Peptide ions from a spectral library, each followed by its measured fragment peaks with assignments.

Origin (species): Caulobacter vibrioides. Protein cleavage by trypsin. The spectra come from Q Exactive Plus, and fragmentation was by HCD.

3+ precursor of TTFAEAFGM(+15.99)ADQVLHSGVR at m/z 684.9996
143.118	740	?
147.113	238	?
157.097	190	int GV
171.113	583	?
173.092	191	int AE-CO
175.107	999	a(2)
175.120	504	y(1)
183.076	180	int AE-H2O
184.162	178	?
185.092	776	b(2)-H2O
191.118	355	int FA-CO
200.139	164	int QV-CO
201.087	747	int AE
201.123	178	?
203.102	559	b(2)
218.150	848	?
219.113	712	int FA
228.134	192	int QV
272.124	259	int AEA
300.061	166	?
301.186	602	?
331.210	224	y(3)
332.160	796	b(3)-H2O
348.156	369	int FAE
355.067	240	?
359.025	260	?
418.240	824	y(4)
419.189	273	int FAEA
430.090	265	?
555.299	956	y(5)
577.311	221	?
611.318	367	y(12)-CH4SO^2
627.345	327	?
643.315	509	y(12)^2
668.384	955	y(6)
680.360	307	?
716.851	369	y(13)^2
720.366	229	?
720.877	219	?
752.874	262	?
855.459	265	?
878.490	257	y(8)-NH3
895.507	237	y(8)
1010.535	257	y(9)
1081.568	351	y(10)
1194.634	235	?
1195.638	276	?
1221.620	255	?
1285.630	254	y(12)
Est. probability: 99%

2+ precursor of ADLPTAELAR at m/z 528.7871
74.061	62	immonium T
84.045	38	immonium E-H2O
84.081	33	?
86.097	999	immonium L/I
101.071	77	?
120.081	151	?
129.102	78	?
136.076	18	?
141.066	40	?
153.066	51	?
158.092	19	y(1)-NH3
159.076	23	a(2)
169.134	109	?
171.112	117	int PT-CO
173.128	75	?
175.119	189	y(1)
176.107	41	?
177.102	23	?
181.098	15	int PT-H2O
183.149	23	int LP-CO
185.092	67	?
185.164	14	?
187.072	126	b(2)
197.128	59	?
199.108	112	int PT
201.123	37	?
211.145	16	int LP
213.087	53	?
221.128	652	?
231.112	18	?
237.123	52	?
242.148	16	?
246.156	102	y(2)
249.123	64	?
252.134	19	?
254.150	19	?
259.108	17	?
300.153	16	b(3)
328.114	43	?
342.212	20	y(3)-NH3
354.166	14	?
359.240	67	y(3)
372.165	15	?
379.213	409	y(7)^2
379.257	17	?
399.187	16	int PTAE
404.184	218	?
411.165	23	?
428.236	20	?
480.255	136	?
488.282	61	y(4)
559.319	221	y(5)
595.283	146	?
646.351	45	?
659.343	79	?
660.366	290	y(6)
670.352	39	?
710.307	175	?
739.408	42	y(7)-H2O
745.411	21	?
757.419	555	y(7)
790.342	14	?
807.361	313	?
870.496	37	y(8)
Est. probability: 99%